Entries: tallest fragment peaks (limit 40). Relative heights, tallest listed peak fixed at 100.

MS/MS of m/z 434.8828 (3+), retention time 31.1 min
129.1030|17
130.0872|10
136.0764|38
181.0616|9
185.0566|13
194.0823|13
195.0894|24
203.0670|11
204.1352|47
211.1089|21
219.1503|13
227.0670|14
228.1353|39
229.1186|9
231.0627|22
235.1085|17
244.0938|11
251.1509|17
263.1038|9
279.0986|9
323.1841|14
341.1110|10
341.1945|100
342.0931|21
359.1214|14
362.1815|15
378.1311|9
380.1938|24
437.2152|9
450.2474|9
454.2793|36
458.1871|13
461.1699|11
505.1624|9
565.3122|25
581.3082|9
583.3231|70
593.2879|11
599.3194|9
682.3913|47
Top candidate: not identified

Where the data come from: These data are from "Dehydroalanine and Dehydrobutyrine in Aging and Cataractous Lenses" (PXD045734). This sample is of Homo sapiens origin. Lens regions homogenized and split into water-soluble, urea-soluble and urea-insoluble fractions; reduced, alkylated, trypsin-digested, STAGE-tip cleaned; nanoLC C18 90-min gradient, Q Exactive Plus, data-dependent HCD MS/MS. Sample conditions: material: lens fiber cells; extract: urea-insoluble fraction; lens region: inner nucleus. Proteins were proteolysed with trypsin. Fragmented by HCD.